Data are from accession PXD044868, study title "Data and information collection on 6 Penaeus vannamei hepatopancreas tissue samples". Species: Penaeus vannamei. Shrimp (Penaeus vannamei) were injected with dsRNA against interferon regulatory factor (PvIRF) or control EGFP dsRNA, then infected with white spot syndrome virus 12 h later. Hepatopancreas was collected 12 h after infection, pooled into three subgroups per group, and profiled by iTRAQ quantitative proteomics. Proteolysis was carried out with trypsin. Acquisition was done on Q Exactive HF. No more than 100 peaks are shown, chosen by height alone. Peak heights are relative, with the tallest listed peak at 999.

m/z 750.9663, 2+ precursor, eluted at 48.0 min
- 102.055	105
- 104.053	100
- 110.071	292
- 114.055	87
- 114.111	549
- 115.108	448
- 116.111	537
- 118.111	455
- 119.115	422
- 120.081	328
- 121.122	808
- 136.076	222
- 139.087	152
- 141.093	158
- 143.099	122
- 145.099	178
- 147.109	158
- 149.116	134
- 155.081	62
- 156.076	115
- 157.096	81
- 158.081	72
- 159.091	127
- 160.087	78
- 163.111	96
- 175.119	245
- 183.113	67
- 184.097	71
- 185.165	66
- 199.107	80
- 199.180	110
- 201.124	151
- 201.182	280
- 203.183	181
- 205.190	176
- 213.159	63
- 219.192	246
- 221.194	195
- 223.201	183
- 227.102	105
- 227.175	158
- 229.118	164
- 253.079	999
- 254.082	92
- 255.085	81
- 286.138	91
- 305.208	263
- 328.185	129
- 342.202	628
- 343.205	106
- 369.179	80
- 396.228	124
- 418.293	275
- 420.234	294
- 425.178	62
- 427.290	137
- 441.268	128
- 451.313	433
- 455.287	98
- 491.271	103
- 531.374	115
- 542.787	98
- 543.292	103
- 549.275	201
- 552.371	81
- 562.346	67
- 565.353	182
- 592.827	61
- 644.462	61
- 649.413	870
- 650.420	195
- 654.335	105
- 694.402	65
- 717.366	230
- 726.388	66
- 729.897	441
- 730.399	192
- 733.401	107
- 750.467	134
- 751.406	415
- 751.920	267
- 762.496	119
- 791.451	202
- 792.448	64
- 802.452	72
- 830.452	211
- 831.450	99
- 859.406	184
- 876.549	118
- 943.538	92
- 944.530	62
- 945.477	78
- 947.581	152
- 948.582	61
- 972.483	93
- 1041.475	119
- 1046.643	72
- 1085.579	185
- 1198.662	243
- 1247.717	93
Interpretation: LLDIVANLPTK[+304.2054] (prob. 99%)
Mods: an iTRAQ 8-plex tag on K11
Calculated mass: 1499.9230 Da
Mass error: -3.3 ppm
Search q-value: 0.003
Order not shown by the fragments: none
Peak assignments: 114.11 reporter ion, 115.11 reporter ion, 116.11 reporter ion, 118.11 reporter ion, 119.12 reporter ion, 121.12 reporter ion, 199.18 a2, 227.18 b2, 342.20 b3, 343.21 b3 isotope, 427.29 a4, 451.31 y1, 455.29 b4, 552.37 y2, 649.41 y3, 650.42 y3 isotope, 762.50 y4, 876.55 y5, 947.58 y6, 948.58 y6 isotope, 1046.64 y7